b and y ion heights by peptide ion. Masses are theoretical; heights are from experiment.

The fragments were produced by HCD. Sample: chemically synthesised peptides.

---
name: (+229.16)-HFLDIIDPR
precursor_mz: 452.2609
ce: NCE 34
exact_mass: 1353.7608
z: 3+
mz_array: [855.4926,841.4778,742.4086,728.3937,627.3816,613.3668,514.2975,500.2827,428.2499,387.1987,371.7079,367.2291,314.1944,272.1717,257.6524,250.6450,184.1182,175.1190]
intensity_array: [60,30,330,130,60,50,230,70,20,20,430,380,30,999,50,10,20,130]
ann: ["b(5)","y(7)","b(4)","y(6)","b(3)","y(5)","b(2)","y(4)","b(5)^2","y(3)","b(4)^2","b(1)","b(3)^2","y(2)","b(2)^2","y(4)^2","b(1)^2","y(1)"]

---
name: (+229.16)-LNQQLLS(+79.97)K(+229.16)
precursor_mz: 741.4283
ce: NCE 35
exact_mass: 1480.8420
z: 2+
mz_array: [939.5825,826.4984,769.4422,713.4144,585.3558,457.2972,376.2757,343.2543]
intensity_array: [290,609,150,839,450,609,829,999]
ann: ["b(6)","b(5)","y(4)","b(4)","b(3)","b(2)","y(1)","b(1)"]

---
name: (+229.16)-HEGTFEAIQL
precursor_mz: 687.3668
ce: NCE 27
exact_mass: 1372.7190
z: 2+
mz_array: [1114.5730,1001.4890,930.4518,801.4092,654.3409,621.8195,557.7902,501.2481,496.2717,465.7296,401.2083,373.2445,367.2291,260.1605]
intensity_array: [280,230,70,30,30,180,170,999,20,230,30,40,20,210]
ann: ["b(8)","b(7)","b(6)","b(5)","b(4)","b(9)^2","b(8)^2","b(7)^2","b(2)","b(6)^2","b(5)^2","y(3)","b(1)","y(2)"]

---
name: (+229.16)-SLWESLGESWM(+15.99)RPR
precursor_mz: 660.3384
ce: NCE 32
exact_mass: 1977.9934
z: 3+
mz_array: [1131.5884,1002.5458,854.4218,832.4402,745.4082,617.8035,616.3656,430.2863,424.7134,272.1717,175.1190]
intensity_array: [500,250,250,999,999,500,500,250,749,500,250]
ann: ["b(8)","b(7)","b(12)^2","b(5)","b(4)","y(10)^2","b(3)","b(2)","y(6)^2","y(2)","y(1)"]

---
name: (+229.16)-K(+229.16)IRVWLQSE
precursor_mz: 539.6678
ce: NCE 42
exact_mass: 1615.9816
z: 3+
mz_array: [1141.7610,691.9554,627.9261,587.4281,571.3842,478.3445,428.8103,363.1510,350.7597,294.2177,235.0925,148.0604]
intensity_array: [46,218,471,80,919,390,574,23,126,103,551,999]
ann: ["b(5)","b(7)^2","b(6)^2","b(1)","b(5)^2","b(4)^2","b(3)^2","y(3)","b(2)^2","b(1)^2","y(2)","y(1)"]

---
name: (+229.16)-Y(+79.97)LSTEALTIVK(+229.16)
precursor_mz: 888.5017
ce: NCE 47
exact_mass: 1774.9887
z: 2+
mz_array: [1087.5275,974.4434,903.4062,873.5970,802.5599,774.3636,689.4759,673.3160,588.4282,586.2839,475.3441,473.1999,376.2757]
intensity_array: [50,240,360,20,40,70,100,150,110,290,360,999,659]
ann: ["b(7)","b(6)","b(5)","y(6)","y(5)","b(4)","y(4)","b(3)","y(3)","b(2)","y(2)","b(1)","y(1)"]

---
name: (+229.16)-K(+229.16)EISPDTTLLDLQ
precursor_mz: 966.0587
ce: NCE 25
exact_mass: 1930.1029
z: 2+
mz_array: [1671.9569,1556.9299,1443.8459,1330.7618,1229.7142,1128.6665,1015.5306,916.5868,893.0241,836.4821,829.5547,803.4509,778.9686,722.4266,665.8846,615.3607,601.3555,587.4281,564.8369,488.2715,375.1874,260.1605,147.0764]
intensity_array: [20,20,30,10,10,30,10,40,460,999,20,10,290,240,80,10,10,10,80,30,20,50,50]
ann: ["b(11)","b(10)","b(9)","b(8)","b(7)","b(6)","y(9)","b(4)","b(12)^2","b(11)^2","b(3)","y(7)","b(10)^2","b(9)^2","b(8)^2","b(7)^2","y(5)","b(1)","b(6)^2","y(4)","y(3)","y(2)","y(1)"]

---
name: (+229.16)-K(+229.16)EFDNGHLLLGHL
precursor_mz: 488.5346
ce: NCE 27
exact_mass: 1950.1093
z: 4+
mz_array: [841.9852,813.4744,756.9324,700.3903,665.4344,643.8483,607.3455,575.3188,561.6592,552.3504,546.8081,542.6520,504.9573,489.7867,487.2825,467.2627,439.2664,432.2732,429.5680,401.7503,358.7390,333.2209,326.1823,294.2177,269.1608,132.1019]
intensity_array: [44,22,22,33,155,266,89,588,222,311,67,67,233,411,122,677,222,11,999,78,33,22,155,22,155,89]
ann: ["b(11)^2","b(10)^2","b(9)^2","b(8)^2","y(6)","b(7)^2","b(12)^3","b(6)^2","b(11)^3","y(5)","b(5)^2","b(10)^3","b(9)^3","b(4)^2","y(9)^2","b(8)^3","y(4)","b(3)^2","b(7)^3","y(7)^2","b(2)^2","y(6)^2","y(3)","b(1)^2","y(2)","y(1)"]

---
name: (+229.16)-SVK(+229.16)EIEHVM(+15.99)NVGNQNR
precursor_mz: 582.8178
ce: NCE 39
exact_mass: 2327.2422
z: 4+
mz_array: [1144.6978,948.4316,801.3962,690.9162,687.3533,641.3820,588.2849,580.9955,572.8525,547.9727,531.2634,509.9583,508.3312,460.9466,451.7892,427.9238,417.2205,387.2679,317.2022,289.1619,175.1190]
intensity_array: [10,20,110,30,70,310,300,10,999,50,40,90,170,50,190,330,20,30,10,20,70]
ann: ["b(6)","y(8)","y(7)","b(8)^2","y(6)","b(7)^2","y(5)","b(11)^3","b(6)^2","b(10)^3","y(4)","b(9)^3","b(5)^2","b(8)^3","b(4)^2","b(7)^3","y(3)","b(3)^2","b(1)","y(2)","y(1)"]

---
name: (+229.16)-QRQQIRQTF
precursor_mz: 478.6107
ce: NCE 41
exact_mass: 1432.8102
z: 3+
mz_array: [920.4948,792.4363,770.4471,664.3777,642.3885,551.2936,520.3198,514.3299,442.2692,385.7272,358.2288,321.6979,267.1339,257.6686,166.0863,120.0811]
intensity_array: [90,180,100,180,100,190,320,210,310,669,360,160,120,200,490,999]
ann: ["y(7)","y(6)","b(4)","y(5)","b(3)","y(4)","b(6)^2","b(2)","b(5)^2","b(4)^2","b(1)","b(3)^2","y(2)","b(2)^2","y(1)","imm. F"]

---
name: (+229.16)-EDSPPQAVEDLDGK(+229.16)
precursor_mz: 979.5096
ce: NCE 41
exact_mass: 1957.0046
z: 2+
mz_array: [1397.7474,1300.6946,1297.6110,1182.5840,1075.5833,1053.5414,1004.5461,954.4730,905.4777,883.4359,776.4351,755.3773,699.3773,661.4082,658.3245,561.2718,548.3242,474.2397,433.2972,376.2757,359.2128]
intensity_array: [20,30,20,10,40,20,40,60,70,90,80,20,10,180,80,320,120,999,769,90,260]
ann: ["y(11)","y(10)","b(10)","b(9)","y(8)","b(8)","y(7)","b(7)","y(6)","b(6)","y(5)","b(5)","y(11)^2","y(4)","b(4)","b(3)","y(3)","b(2)","y(2)","y(1)","b(1)"]